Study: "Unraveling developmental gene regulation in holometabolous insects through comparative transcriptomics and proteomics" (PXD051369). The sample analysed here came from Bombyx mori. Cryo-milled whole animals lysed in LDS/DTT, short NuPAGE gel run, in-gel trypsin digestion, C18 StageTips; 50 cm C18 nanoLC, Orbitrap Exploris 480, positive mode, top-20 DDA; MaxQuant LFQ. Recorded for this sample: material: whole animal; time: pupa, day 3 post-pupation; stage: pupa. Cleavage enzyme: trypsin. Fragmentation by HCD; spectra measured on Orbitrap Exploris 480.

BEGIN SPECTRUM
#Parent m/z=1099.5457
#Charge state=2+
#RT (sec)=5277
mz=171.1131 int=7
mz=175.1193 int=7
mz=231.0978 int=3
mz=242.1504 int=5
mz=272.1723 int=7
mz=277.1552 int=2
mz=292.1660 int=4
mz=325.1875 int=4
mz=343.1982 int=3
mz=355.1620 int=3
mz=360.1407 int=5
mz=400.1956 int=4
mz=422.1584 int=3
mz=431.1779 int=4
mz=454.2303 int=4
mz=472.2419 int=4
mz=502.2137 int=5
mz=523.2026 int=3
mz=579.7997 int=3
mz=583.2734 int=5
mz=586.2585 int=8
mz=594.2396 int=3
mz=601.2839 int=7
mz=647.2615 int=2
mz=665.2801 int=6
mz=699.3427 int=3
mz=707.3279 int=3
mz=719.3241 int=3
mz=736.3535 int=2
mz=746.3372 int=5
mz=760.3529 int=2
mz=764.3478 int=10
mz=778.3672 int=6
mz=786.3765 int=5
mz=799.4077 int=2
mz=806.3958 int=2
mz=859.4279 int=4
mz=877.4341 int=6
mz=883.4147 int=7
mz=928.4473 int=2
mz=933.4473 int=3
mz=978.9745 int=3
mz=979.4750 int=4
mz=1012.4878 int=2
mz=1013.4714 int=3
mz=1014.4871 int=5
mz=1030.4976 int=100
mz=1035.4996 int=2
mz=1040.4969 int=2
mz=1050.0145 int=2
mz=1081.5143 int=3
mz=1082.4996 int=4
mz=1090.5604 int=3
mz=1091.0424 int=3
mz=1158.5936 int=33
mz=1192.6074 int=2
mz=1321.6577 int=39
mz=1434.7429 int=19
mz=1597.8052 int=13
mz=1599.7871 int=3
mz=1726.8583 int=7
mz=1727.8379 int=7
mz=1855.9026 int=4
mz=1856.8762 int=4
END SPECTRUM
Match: VAATEEYLYKPFSIGEN[Ammonia-loss]GAR
Confidence in the match: 70%
Also possible: other [30%]
Precursor neutral mass: 2197.077 Da
Labelled peaks: y1 at 175.1193, y4 at 400.1956, y6 at 586.2585, y7 at 699.3427, y8 at 786.3765, y9 at 933.4473, y10 at 1030.4976, y11 at 1158.5936, y11 2+ at 579.7997, y12 at 1321.6577, y13 at 1434.7429, y14 at 1597.8052, y14 2+ at 799.4077, y15 at 1726.8583, y16 at 1855.9026, y16 2+ at 928.4473, y17 2+ at 978.9745, y18 2+ at 1014.4871, y19 2+ at 1050.0145, b2 at 171.1131, b3 at 242.1504, b4 at 343.1982, b5 at 472.2419, b6 at 601.2839, b7 at 764.3478, b8 at 877.4341, b9 at 1040.4969, b19 2+ at 1012.4878, y10-NH3 at 1013.4714, b4-H2O at 325.1875, b5-H2O at 454.2303, b6-H2O at 583.2734, b7-H2O at 746.3372, b8-H2O at 859.4279, a7 at 736.3535, int. TE at 231.0978, int. YL at 277.1552, int. YK at 292.1660, int. TEE at 360.1407, int. EEY at 422.1584, int. ATEE at 431.1779, int. TEEY at 523.2026, y17 2+ M+1 at 979.4750